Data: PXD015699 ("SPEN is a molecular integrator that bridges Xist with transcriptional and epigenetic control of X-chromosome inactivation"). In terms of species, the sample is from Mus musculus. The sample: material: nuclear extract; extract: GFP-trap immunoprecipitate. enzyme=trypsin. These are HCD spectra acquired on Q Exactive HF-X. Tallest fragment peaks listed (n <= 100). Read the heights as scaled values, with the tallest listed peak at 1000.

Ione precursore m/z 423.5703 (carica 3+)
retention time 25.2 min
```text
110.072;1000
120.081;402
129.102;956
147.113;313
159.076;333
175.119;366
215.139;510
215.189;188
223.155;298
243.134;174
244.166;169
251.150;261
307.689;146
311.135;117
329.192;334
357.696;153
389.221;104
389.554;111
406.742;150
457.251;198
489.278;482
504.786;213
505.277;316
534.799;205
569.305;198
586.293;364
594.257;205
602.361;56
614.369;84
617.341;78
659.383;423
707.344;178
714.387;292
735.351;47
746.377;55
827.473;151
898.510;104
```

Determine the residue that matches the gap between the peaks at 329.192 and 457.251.
Subtraction gives 128.059, which matches the residue mass of glutamine (Q) (128.059).

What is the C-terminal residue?
That is arginine (R).

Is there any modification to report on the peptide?
Modifications to report: none.

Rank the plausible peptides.
IEQALKEQPGR, probability 99%

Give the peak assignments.
175.119 is y1 +R, 329.192 is y3 +PG, 457.251 is y4 +Q, 586.293 is y5 +E, 714.387 is y6 +K, 357.696 is y6^2, 827.473 is y7 +L, 898.510 is y8 +A, 243.134 is b2 +IE, 504.786 is y9-18^2, 505.277 is y9-17^2, 569.305 is y10-18^2, 215.139 is a2

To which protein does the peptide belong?
DENN domain-containing protein 2B (Dennd2b, Q924W7), residues 285 to 295.

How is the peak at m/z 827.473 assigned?
Identity of m/z 827.473: y7 - the last 7 residues (LKEQPGR), charge 1+.

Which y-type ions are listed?
y1, y3, y4, y5, y6, y7 and y8.